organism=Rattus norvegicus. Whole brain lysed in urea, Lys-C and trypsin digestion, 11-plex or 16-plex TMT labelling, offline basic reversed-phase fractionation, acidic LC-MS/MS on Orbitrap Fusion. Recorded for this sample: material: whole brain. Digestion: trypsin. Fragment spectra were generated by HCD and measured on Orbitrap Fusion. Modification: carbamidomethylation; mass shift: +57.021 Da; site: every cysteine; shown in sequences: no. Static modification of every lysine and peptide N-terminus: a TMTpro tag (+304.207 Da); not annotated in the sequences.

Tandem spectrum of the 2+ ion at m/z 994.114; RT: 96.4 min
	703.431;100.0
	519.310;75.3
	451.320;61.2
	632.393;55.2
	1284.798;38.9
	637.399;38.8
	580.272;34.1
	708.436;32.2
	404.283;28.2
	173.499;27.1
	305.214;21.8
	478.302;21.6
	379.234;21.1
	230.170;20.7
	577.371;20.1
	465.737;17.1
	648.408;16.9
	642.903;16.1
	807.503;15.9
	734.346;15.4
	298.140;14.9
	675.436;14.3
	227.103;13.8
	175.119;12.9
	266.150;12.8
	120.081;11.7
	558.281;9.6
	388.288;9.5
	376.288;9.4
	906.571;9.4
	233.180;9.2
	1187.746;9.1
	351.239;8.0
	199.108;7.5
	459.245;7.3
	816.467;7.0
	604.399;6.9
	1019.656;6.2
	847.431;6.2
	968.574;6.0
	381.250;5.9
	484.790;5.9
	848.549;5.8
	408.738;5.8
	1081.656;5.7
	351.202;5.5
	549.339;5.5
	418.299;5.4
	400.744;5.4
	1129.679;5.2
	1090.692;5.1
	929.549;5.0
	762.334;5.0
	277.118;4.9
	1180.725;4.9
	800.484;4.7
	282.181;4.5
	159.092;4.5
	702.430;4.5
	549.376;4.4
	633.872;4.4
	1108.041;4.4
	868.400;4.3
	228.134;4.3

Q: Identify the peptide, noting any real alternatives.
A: VDLAPPALVVAWK
Match confidence: 0.99

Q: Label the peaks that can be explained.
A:
703.431,b4
519.310,b2
451.320,y1
632.393,b3
1284.798,y9
637.399,y2
708.436,y3
404.283,b1
305.214,intact tag
478.302,internal PPALV
379.234,internal LAPP
577.371,internal PPALVV
642.903,y9^2
807.503,y4
675.436,a4
266.150,internal APP
376.288,a1
906.571,y5
1187.746,y8
604.399,a3
1019.656,y6
968.574,b7
381.250,internal PALV
1081.656,b8
1090.692,y7
1180.725,b9
800.484,b5
282.181,internal LAP
159.092,Imm-W

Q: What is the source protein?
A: Guanine nucleotide-binding protein-like 1 (Gnl1, Q6MG06), residues 227 to 239.

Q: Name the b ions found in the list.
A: b1, b2, b3, b4, b5, b7, b8 and b9.

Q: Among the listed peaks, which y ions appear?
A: y1, y2, y3, y4, y5, y6, y7, y8 and y9.